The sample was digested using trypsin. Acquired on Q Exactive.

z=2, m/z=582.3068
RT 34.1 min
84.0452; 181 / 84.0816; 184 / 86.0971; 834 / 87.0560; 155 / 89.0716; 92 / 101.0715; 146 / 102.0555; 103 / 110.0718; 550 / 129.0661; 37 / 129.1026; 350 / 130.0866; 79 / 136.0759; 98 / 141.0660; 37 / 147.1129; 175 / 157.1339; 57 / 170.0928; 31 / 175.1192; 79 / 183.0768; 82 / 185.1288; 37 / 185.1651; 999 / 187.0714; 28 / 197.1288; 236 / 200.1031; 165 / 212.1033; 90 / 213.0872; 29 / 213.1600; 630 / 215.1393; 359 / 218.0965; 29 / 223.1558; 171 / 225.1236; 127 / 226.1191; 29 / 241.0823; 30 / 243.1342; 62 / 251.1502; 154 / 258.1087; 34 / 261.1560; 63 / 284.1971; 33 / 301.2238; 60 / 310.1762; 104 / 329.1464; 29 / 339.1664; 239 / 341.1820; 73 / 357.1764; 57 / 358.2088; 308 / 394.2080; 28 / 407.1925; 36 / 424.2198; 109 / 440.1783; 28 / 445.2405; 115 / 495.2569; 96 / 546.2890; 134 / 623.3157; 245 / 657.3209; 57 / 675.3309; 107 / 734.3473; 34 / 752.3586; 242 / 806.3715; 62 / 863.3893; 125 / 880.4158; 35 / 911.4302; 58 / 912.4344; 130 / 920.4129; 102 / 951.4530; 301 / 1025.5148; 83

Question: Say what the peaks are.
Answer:
185.1651 a2
86.0971 L/I immonium
213.1600 b2
129.1026 y1-H2O
951.4530 y9
623.3157 y6
752.3586 y7
84.0816 K-NH3 immonium
84.0452 E-H2O immonium
147.1129 y1
200.1031 int(AQ)
87.0560 N immonium
101.0715 Q immonium
863.3893 y8-NH3
424.2198 y3
310.1762 y2
102.0555 E immonium
136.0759 Y immonium
495.2569 y4
130.0866 y1-NH3
157.1339 int(LA-CO)
129.0661 int(GA)
185.1288 int(LA)
407.1925 y3-NH3
880.4158 y8
734.3473 y7-H2O
258.1087 int(QE)
284.1971 b3
329.1464 int(AQE)
187.0714 int(EG)

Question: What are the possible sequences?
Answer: VLAQEGAANYK (0.99)

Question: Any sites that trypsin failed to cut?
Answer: None were missed.